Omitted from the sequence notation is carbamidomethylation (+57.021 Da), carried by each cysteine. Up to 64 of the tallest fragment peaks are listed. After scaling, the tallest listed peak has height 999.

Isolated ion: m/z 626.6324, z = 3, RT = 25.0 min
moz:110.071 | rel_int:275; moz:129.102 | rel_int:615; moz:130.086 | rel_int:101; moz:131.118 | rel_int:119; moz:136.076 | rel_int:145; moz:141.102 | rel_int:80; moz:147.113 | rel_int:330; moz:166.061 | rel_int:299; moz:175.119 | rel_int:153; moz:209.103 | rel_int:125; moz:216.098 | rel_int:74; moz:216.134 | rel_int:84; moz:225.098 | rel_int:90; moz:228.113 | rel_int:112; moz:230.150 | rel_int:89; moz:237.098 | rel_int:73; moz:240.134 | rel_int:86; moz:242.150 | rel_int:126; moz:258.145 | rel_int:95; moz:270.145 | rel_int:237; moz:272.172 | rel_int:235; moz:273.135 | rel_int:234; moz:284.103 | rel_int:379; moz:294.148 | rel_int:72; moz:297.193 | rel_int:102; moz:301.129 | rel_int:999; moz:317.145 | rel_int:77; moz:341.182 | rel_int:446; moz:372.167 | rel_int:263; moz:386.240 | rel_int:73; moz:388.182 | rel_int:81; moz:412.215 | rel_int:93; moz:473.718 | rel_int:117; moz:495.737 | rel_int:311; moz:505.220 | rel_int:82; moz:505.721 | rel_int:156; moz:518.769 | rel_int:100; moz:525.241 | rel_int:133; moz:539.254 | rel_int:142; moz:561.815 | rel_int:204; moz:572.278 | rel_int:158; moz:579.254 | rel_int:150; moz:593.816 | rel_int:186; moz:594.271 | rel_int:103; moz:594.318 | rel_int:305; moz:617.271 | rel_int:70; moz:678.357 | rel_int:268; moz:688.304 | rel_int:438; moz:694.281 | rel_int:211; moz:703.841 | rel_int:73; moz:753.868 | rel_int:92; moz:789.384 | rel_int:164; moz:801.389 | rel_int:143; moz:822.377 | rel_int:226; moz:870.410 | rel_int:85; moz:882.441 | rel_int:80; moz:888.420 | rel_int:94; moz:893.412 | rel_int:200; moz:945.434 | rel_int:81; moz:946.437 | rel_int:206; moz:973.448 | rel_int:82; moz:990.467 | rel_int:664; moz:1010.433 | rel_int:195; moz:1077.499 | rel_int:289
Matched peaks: {"y1 +K": 147.113, "y5": 579.254, "y6 +D": 694.281, "y7 +K": 822.377, "y8 +A": 893.412, "y9 +P": 990.467, "y9^2": 495.737, "y10 +S": 1077.499, "y10^2": 539.254, "y15^2": 753.868, "y16^2 +A": 789.384, "y17^3 +H": 572.278, "b2 +YH": 301.129, "b3 +A": 372.167, "b6 +TSG": 617.271, "b7 +A": 688.304, "b8 +L": 801.389, "b9 +S": 888.420, "y1-18": 129.102, "y1-17": 130.086, "y2-17": 258.145, "y9-17": 973.448, "b9-18": 870.410, "a2": 273.135, "internal-HA": 209.103, "internal-SQ": 216.098, "internal-GAL": 242.150, "internal-PAK": 297.193, "internal-ATSG": 317.145, "imm H": 110.071, "imm Y": 136.076}
Likeliest peptide: YHATSGALSPAKDCGSQK [99%]
PTMs: only the fixed ones | Chemical formula: C78H124N24O28S | Precursor mass error: +0.9 ppm | Share of listed intensity explained: 58% | From protein: Gap junction alpha-1 protein (GJA1, P17302) | Location: 247-264 | Neutral mass: 1876.875 Da | Residues whose order the peaks leave open: T4-G6, C14-Q17

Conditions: Species sampled: Homo sapiens. The sample: clinical group: histologically normal; time: adult; material: frontal cortex; extract: basic reversed-phase peptide fractionation; method: basic reversed-phase fractionation, LTQ Orbitrap Elite; fraction: 12. Fragmentation was carried out by HCD.